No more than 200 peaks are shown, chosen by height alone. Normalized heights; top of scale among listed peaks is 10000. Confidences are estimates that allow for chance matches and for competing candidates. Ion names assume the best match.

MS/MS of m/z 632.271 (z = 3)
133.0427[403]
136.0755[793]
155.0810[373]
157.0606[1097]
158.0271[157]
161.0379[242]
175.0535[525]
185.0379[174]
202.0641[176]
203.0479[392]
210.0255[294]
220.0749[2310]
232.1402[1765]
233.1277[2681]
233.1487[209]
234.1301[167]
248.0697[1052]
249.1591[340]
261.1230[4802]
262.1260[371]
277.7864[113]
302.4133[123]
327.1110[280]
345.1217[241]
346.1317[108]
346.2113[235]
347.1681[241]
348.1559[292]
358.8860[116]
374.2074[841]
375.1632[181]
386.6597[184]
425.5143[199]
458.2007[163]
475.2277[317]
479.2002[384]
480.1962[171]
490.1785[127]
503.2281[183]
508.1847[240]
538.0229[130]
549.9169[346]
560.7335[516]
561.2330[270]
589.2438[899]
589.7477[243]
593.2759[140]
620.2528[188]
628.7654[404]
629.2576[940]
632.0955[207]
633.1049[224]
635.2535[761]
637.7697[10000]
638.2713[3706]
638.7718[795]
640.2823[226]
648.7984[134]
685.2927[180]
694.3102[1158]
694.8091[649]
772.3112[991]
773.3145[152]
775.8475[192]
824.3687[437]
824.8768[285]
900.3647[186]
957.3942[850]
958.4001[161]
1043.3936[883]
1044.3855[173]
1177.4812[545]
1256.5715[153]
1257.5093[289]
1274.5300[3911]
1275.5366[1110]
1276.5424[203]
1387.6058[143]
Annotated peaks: 133.0427 [a1], 136.0755 [immonium Y], 155.0810 [int(PG)], 220.0749 [a2], 232.1402 [y2], 233.1277 [int(PY-CO)], 234.1301 [int(PY-CO) iso1], 248.0697 [b2], 261.1230 [int(PY)], 262.1260 [int(PY) iso1], 327.1110 [b3-H2O], 345.1217 [b3], 347.1681 [y3], 348.1559 [int(SPY)], 374.2074 [int(PYI)], 375.1632 [int(PGYG)], 386.6597 [y6++], 458.2007 [y4-NH3], 475.2277 [y4], 479.2002 [y8++], 490.1785 [b4-H2O], 508.1847 [b4], 549.9169 [y14+++], 560.7335 [y9++], 561.2330 [y9++ iso1], 589.2438 [y10++], 589.7477 [y10++ iso1], 628.7654 [y11-H2O++], 629.2576 [y11-NH3++], 635.2535 [y5], 637.7697 [y11++], 638.2713 [y11++ iso1], 638.7718 [y11++ iso2], 640.2823 [int(PGYGQH)], 694.3102 [y12++], 694.8091 [y12++ iso1], 772.3112 [y6], 773.3145 [y6 iso1], 775.8475 [y13++], 824.3687 [y14++], 824.8768 [y14++ iso1], 900.3647 [y7], 957.3942 [y8], 958.4001 [y8 iso1], 1177.4812 [y10], 1257.5093 [y11-NH3], 1274.5300 [y11], 1275.5366 [y11 iso1], 1276.5424 [y11 iso2], 1387.6058 [y12]
Proposed peptide: C(+57.02)SPYIPGYGQHC(+57.02)QDGR [confident, 99%]
Elemental formula: C79H115N25O26S2; Matched intensity: 87%; Bonds covered: 13 of 15; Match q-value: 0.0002; Neutral mass: 1893.791 Da; Order not shown by the fragments: C1-S2, G15-R16

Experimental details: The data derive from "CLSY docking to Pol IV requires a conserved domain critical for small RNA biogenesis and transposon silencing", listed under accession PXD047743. Taxon: Arabidopsis thaliana. Sample details: material: flowers, immunoprecipitated. Enzyme: trypsin. The data come from Q Exactive.